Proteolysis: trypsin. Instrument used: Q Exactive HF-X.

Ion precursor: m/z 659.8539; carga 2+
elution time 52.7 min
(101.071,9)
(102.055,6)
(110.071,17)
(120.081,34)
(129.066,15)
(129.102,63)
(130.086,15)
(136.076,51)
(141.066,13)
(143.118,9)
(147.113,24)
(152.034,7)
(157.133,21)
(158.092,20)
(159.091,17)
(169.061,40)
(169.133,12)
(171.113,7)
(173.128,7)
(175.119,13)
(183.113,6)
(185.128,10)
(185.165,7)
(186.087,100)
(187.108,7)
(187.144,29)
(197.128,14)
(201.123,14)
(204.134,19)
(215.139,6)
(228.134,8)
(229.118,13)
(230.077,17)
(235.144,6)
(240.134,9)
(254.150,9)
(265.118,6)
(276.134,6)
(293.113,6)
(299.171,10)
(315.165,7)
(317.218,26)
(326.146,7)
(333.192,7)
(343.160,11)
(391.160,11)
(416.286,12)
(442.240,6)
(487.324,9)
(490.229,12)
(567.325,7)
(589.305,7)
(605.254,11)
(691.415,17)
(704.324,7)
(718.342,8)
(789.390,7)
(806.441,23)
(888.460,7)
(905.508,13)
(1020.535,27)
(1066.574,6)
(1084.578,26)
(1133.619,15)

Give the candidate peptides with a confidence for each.
GQIDVDGFAVLGK
Conf.: 0.99

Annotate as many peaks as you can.
imm Q = 101.071; imm F = 120.081; y1-H2O = 129.102; y1-NH3 = 130.086; internal-AV-CO = 143.118; y1 = 147.113; a2 = 158.092; b2-NH3 = 169.061; internal-AV = 171.113; b2 = 186.087; y2-NH3 = 187.108; internal-ID-CO = 201.123; y2 = 204.134; internal-ID = 229.118; internal-GFA = 276.134; b3 = 299.171; y3 = 317.218; internal-DGFA = 391.160; y4 = 416.286; y5 = 487.324; y7 = 691.415; y8 = 806.441; y9 = 905.508; y10 = 1020.535; y11 = 1133.619